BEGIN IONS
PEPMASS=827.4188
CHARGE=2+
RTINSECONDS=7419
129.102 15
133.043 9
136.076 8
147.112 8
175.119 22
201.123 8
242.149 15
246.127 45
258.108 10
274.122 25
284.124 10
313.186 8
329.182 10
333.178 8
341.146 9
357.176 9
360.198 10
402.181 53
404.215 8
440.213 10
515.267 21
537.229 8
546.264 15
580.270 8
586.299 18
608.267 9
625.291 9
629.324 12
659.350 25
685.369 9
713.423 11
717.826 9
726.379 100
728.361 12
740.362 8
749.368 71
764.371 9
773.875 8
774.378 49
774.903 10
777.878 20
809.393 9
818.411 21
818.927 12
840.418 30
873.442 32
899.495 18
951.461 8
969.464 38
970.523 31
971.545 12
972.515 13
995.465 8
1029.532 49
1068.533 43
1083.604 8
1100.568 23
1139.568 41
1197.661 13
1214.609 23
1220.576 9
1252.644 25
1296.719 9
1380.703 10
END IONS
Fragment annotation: 129.102 is a2, 175.119 is y1, 284.124 is internal-PGE, 341.146 is internal-GPGE, 357.176 is internal-LGEG, 360.198 is y3, 440.213 is b5, 515.267 is y10++, 537.229 is b6-NH3, 546.264 is y5, 608.267 is b7-NH3, 625.291 is b7, 659.350 is y6, 740.362 is y15-H2O++, 749.368 is y15++, 774.378 is y7, 777.878 is y16++, 818.411 is parent-H2O++, 873.442 is y8, 972.515 is y9, 995.465 is b11, 1029.532 is y10, 1100.568 is y11, 1214.609 is y12
Match: VGPGENAGVVDLGEGQR
Match confidence: confident
Modified residues: none; Chemical formula: C68H112N22O26; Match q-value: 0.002; Observed mass: 1652.823 Da; Order not fixed by the main ion series: P3-E5, G13-E14, G15-Q16

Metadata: enzyme=trypsin. Peptides were fragmented with HCD and the spectra were recorded on Q Exactive.